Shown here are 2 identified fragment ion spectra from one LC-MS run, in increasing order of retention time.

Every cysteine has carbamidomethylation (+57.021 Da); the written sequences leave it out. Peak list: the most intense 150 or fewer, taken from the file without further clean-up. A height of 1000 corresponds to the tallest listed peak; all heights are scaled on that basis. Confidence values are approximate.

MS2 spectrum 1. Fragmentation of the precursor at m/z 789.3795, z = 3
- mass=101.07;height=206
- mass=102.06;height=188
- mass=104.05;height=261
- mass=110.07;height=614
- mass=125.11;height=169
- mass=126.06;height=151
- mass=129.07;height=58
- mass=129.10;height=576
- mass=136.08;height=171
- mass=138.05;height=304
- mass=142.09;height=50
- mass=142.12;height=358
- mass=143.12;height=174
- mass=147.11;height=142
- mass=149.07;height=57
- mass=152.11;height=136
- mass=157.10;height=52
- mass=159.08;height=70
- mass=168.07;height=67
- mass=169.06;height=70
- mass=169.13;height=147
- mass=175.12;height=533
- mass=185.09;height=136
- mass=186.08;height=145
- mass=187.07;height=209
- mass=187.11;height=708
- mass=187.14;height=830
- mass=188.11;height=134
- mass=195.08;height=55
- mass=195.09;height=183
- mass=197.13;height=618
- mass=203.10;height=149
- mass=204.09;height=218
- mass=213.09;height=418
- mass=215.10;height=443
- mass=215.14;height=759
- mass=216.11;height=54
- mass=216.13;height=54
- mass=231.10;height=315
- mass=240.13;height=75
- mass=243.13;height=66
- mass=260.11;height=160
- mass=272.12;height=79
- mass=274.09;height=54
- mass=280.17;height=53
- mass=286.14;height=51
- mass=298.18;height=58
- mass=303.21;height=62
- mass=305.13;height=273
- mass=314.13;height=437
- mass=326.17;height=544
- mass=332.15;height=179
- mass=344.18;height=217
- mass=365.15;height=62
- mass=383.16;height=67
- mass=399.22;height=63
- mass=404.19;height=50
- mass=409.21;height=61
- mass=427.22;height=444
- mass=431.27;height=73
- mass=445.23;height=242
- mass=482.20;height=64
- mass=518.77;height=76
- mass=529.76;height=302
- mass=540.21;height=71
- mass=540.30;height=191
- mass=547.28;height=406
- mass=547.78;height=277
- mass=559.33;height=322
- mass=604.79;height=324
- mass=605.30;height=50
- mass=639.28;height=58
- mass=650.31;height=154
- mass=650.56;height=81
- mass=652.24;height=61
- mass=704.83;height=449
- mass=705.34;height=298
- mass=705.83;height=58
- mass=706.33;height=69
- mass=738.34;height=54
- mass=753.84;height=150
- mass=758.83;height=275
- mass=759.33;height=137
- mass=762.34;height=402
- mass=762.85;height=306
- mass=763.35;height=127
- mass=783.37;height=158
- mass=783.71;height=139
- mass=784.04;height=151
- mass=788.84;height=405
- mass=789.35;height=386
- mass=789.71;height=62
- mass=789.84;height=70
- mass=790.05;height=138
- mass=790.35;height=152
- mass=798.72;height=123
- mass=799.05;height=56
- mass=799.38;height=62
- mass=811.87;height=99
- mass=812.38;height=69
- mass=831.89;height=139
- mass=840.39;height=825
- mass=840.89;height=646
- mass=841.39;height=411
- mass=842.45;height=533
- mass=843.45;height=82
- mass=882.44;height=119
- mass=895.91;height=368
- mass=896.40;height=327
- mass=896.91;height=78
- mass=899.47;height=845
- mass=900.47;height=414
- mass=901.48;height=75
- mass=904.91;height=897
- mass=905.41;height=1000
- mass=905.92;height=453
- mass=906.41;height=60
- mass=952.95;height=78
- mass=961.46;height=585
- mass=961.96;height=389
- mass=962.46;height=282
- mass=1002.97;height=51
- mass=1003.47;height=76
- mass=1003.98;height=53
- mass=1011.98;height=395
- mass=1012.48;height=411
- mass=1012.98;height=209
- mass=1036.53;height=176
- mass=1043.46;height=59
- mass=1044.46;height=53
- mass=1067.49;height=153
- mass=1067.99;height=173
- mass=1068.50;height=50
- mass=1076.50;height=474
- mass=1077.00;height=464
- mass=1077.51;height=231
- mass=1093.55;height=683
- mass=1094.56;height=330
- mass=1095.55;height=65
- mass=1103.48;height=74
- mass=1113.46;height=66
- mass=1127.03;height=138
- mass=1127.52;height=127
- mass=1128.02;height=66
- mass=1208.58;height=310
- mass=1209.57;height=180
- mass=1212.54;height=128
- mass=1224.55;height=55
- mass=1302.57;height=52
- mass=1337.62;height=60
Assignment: LTETIEGVDAEDGHGPGEQQKR
ID confidence: confident, 99%
Intensity explained: 78%
Peaks accounted for: 101.07 -> immonium Q, 102.06 -> immonium E, 110.07 -> immonium H, 129.10 -> int. GV-CO, 157.10 -> int. GV, 159.08 -> int. EG-CO, 169.06 -> int. EG-H2O, 175.12 -> y1, 187.07 -> int. EG, 187.11 -> int. VD-CO, 187.14 -> a2, 188.11 -> int. VD-CO 13C, 195.09 -> int. GH, 197.13 -> b2-H2O, 203.10 -> int. TE-CO, 213.09 -> int. TE-H2O, 215.10 -> int. VD, 215.14 -> b2, 216.11 -> int. VD 13C, 231.10 -> int. TE, 243.13 -> int. IE, 272.12 -> int. GVD, 286.14 -> int. EGV, 303.21 -> y2, 314.13 -> int. TET-H2O, 326.17 -> b3-H2O, 332.15 -> int. TET, 344.18 -> b3, 399.22 -> int. IEGV, 427.22 -> b4-H2O, 431.27 -> y3, 445.23 -> b4, 518.77 -> y9²⁺, 540.30 -> b5-H2O, 547.28 -> y10²⁺, 547.78 -> y10²⁺ 13C, 559.33 -> y4, 604.79 -> y11²⁺, 605.30 -> y11²⁺ 13C, 704.83 -> y13²⁺, 705.34 -> y13²⁺ 13C, 753.84 -> b15-H2O²⁺, 762.34 -> y14²⁺, 762.85 -> y14²⁺ 13C, 763.35 -> y14²⁺ 13C2, 783.37 -> parent-H2O³⁺, 783.71 -> parent-H2O³⁺ 13C, 784.04 -> parent-H2O³⁺ 13C2, 840.39 -> y16²⁺, 840.89 -> y16²⁺ 13C, 841.39 -> y16²⁺ 13C2, 842.45 -> y7, 843.45 -> y7 13C, 882.44 -> y8-NH3, 895.91 -> y17-H2O²⁺, 896.40 -> y17-H2O²⁺ 13C, 896.91 -> y17-H2O²⁺ 13C2, 899.47 -> y8, 900.47 -> y8 13C, 901.48 -> y8 13C2, 904.91 -> y17²⁺, 905.41 -> y17²⁺ 13C, 905.92 -> y17²⁺ 13C2, 906.41 -> y17²⁺ 13C3, 961.46 -> y18²⁺, 961.96 -> y18²⁺ 13C, 962.46 -> y18²⁺ 13C2, 1002.97 -> y19-H2O²⁺, 1003.47 -> y19-NH3²⁺, 1003.98 -> y19-NH3²⁺ 13C, 1011.98 -> y19²⁺, 1012.48 -> y19²⁺ 13C, 1012.98 -> y19²⁺ 13C2, 1036.53 -> y9, 1067.49 -> y20-H2O²⁺, 1067.99 -> y20-H2O²⁺ 13C, 1068.50 -> y20-H2O²⁺ 13C2, 1076.50 -> y20²⁺, 1077.00 -> y20²⁺ 13C, 1077.51 -> y20²⁺ 13C2, 1093.55 -> y10, 1094.56 -> y10 13C, 1127.03 -> y21²⁺, 1127.52 -> y21²⁺ 13C, 1128.02 -> y21²⁺ 13C2, 1208.58 -> y11, 1209.57 -> y11 13C, 1337.62 -> y12

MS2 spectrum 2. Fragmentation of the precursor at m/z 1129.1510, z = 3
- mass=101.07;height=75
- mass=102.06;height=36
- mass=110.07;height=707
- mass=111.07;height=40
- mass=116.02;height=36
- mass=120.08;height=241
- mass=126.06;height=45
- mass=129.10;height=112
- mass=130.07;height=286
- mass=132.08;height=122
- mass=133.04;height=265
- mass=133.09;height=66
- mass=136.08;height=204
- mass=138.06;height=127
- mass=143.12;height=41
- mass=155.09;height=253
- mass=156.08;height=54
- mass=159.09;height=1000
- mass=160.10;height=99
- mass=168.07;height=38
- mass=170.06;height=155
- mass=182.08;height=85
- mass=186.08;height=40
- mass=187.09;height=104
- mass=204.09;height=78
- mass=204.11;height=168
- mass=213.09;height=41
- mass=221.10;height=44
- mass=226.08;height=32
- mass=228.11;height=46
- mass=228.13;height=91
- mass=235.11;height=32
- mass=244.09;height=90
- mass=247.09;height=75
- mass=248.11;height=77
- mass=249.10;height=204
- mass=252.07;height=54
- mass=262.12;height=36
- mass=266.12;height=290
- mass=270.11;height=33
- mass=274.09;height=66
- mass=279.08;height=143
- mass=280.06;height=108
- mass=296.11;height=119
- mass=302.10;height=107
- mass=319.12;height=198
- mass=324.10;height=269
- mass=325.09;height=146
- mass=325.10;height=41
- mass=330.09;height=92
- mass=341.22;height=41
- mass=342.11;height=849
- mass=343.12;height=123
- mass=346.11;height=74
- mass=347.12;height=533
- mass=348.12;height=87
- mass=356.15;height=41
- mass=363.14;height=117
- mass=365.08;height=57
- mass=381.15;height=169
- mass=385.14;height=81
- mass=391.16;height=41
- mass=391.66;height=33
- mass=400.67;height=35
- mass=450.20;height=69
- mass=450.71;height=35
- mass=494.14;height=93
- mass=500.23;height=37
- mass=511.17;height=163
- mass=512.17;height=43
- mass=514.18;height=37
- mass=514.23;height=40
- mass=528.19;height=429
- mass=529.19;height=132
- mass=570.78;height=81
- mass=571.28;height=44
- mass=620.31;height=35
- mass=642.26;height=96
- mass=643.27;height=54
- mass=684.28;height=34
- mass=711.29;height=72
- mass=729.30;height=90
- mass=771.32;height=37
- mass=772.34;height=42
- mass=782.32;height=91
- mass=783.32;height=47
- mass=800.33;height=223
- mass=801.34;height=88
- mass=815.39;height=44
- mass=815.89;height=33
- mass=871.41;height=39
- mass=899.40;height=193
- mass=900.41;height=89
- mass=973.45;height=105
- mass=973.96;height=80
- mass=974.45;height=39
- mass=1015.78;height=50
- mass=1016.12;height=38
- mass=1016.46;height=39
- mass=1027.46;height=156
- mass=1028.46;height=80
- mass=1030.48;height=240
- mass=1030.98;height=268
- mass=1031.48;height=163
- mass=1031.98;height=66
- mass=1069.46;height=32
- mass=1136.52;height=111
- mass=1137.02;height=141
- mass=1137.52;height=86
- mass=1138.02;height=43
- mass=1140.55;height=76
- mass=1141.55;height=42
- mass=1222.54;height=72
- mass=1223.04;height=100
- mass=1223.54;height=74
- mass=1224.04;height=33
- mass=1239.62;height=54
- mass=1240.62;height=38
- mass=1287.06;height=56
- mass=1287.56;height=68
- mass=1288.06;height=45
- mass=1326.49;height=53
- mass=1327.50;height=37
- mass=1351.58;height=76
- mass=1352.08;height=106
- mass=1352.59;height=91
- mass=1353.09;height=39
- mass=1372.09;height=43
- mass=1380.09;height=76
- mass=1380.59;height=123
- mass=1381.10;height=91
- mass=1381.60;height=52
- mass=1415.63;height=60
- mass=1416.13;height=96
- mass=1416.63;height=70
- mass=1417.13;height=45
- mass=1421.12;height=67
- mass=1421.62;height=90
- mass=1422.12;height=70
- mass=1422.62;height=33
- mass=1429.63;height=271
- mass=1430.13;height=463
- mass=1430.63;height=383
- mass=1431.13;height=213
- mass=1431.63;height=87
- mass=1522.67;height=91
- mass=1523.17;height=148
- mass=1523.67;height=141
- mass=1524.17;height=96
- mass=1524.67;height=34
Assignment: HQDFNSAVQLVENFCRNPDGDEEGVWCY
ID confidence: confident, 99%
Intensity explained: 78%
Peaks accounted for: 101.07 -> immonium Q, 102.06 -> immonium E, 110.07 -> immonium H, 111.07 -> immonium H 13C, 120.08 -> immonium F, 133.04 -> immonium C(cam), 136.08 -> immonium Y, 159.09 -> immonium W, 160.10 -> immonium W 13C, 182.08 -> y1, 213.09 -> int. PD, 228.13 -> int. VQ, 244.09 -> int. QD, 248.11 -> b2-H2O, 249.10 -> b2-NH3, 262.12 -> int. FN, 266.12 -> b2, 270.11 -> int. PDG, 302.10 -> int. GDE, 319.12 -> int. WC-CO, 324.10 -> y2-H2O, 325.10 -> y2-H2O 13C, 341.22 -> int. VQL, 342.11 -> y2, 343.12 -> y2 13C, 347.12 -> int. WC, 348.12 -> int. WC 13C, 356.15 -> b6-H2O²⁺, 363.14 -> b3-H2O, 381.15 -> b3, 385.14 -> int. PDGD, 391.16 -> int. QDF, 400.67 -> b7²⁺, 450.20 -> b8²⁺, 450.71 -> b8²⁺ 13C, 514.18 -> int. PDGDE, 514.23 -> b9²⁺, 528.19 -> y3, 529.19 -> y3 13C, 570.78 -> b10²⁺, 571.28 -> b10²⁺ 13C, 620.31 -> b11²⁺, 642.26 -> b5, 643.27 -> b5 13C, 684.28 -> y5, 711.29 -> b6-H2O, 729.30 -> b6, 772.34 -> a7, 782.32 -> b7-H2O, 800.33 -> b7, 801.34 -> b7 13C, 815.39 -> b14²⁺, 815.89 -> b14²⁺ 13C, 871.41 -> a8, 899.40 -> b8, 900.41 -> b8 13C, 973.45 -> b16²⁺, 973.96 -> b16²⁺ 13C, 974.45 -> b16²⁺ 13C2, 1027.46 -> b9, 1028.46 -> b9 13C, 1030.48 -> b17²⁺, 1030.98 -> b17²⁺ 13C, 1031.48 -> b17²⁺ 13C2, 1031.98 -> b17²⁺ 13C3, 1136.52 -> b19²⁺, 1137.02 -> b19²⁺ 13C, 1137.52 -> b19²⁺ 13C2, 1138.02 -> b19²⁺ 13C3, 1140.55 -> b10, 1141.55 -> b10 13C, 1222.54 -> b21²⁺, 1223.04 -> b21²⁺ 13C, 1223.54 -> b21²⁺ 13C2, 1224.04 -> b21²⁺ 13C3, 1239.62 -> b11, 1240.62 -> b11 13C, 1287.06 -> b22²⁺, 1287.56 -> b22²⁺ 13C, 1288.06 -> b22²⁺ 13C2, 1326.49 -> y11, 1327.50 -> y11 13C, 1351.58 -> b23²⁺, 1352.08 -> b23²⁺ 13C, 1352.59 -> b23²⁺ 13C2, 1353.09 -> b23²⁺ 13C3, 1380.09 -> b24²⁺, 1380.59 -> b24²⁺ 13C, 1381.10 -> b24²⁺ 13C2, 1381.60 -> b24²⁺ 13C3, 1421.12 -> b25-NH3²⁺, 1421.62 -> b25-NH3²⁺ 13C, 1422.12 -> b25-NH3²⁺ 13C2, 1422.62 -> b25-NH3²⁺ 13C3, 1429.63 -> b25²⁺, 1430.13 -> b25²⁺ 13C, 1430.63 -> b25²⁺ 13C2, 1431.13 -> b25²⁺ 13C3, 1522.67 -> b26²⁺, 1523.17 -> b26²⁺ 13C, 1523.67 -> b26²⁺ 13C2, 1524.17 -> b26²⁺ 13C3

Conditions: Species of origin: Homo sapiens. The study characterizes chondroitin sulfate linkage and heavy-chain cross-linkage region glycopeptides of the inter-alpha-trypsin inhibitor complex (bikunin) from human plasma, urine and cerebrospinal fluid. Tryptic glycopeptides were enriched by strong anion exchange with stepwise NaCl elution, partially depolymerized with chondroitinase ABC, and analyzed by LC-MS/MS under varying HCD conditions, including sodium adduct analysis and beta elimination. Trypsin digestion, strong anion exchange enrichment with 0.4/0.8/1.6 M NaCl elution, chondroitinase ABC partial depolymerization; LC-MS/MS with HCD on Q Exactive (some on Orbitrap Fusion); variable collision energy and sodium adducts. Sample conditions: material: plasma; extract: strong anion exchange eluate, 0.8 M NaCl, chondroitinase ABC; method: Q Exactive, HCD. Fragmentation was carried out by HCD.